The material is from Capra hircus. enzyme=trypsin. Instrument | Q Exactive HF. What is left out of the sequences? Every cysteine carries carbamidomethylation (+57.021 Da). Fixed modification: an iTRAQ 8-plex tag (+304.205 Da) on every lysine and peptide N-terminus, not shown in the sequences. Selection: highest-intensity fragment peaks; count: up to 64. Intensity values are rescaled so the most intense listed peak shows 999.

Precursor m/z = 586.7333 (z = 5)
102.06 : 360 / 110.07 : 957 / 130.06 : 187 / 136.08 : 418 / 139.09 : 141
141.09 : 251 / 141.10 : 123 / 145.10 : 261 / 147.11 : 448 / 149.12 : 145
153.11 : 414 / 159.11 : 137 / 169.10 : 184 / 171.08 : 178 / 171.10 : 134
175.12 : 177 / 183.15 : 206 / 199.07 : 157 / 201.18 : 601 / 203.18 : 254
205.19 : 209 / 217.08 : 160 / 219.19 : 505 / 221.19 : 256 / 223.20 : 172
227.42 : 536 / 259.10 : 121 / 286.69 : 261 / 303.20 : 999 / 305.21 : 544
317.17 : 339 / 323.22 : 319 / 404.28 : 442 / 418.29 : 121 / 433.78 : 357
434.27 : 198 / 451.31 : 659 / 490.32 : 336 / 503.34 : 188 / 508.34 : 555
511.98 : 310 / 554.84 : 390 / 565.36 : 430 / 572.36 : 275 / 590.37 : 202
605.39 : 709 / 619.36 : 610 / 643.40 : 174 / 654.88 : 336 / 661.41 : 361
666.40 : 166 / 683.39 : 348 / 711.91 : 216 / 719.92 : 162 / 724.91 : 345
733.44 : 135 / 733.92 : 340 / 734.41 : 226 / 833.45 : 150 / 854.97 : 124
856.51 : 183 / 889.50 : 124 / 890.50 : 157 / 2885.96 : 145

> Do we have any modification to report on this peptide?
No, none.

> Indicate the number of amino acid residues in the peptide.
19 residues in total.

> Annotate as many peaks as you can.
y1 at 451.31, y2 at 508.34, y3 at 605.39, y3(2+) at 303.20, b2(2+) at 433.78, b3(2+) at 490.32, b4(2+) at 554.84, b5(2+) at 619.36, b6(2+) at 654.88, b7(2+) at 683.39, b8(2+) at 733.92, b10(2+) at 854.97, b8-H2O(2+) at 724.91, b11-H2O(2+) at 889.50, immonium E at 102.06, tag ion at 305.21

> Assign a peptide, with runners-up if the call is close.
KELEEAGTLESEVSTLPGK (confident, 99%)

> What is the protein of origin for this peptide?
Nestin (A0A8C2NH44), residues 1239 to 1257 (not unique: other genes encoding it, 2).

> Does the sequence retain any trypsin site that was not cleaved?
Number missed: 1, directly after K1.

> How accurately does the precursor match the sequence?
-4.2 ppm, based on a calculated m/z of 586.7357.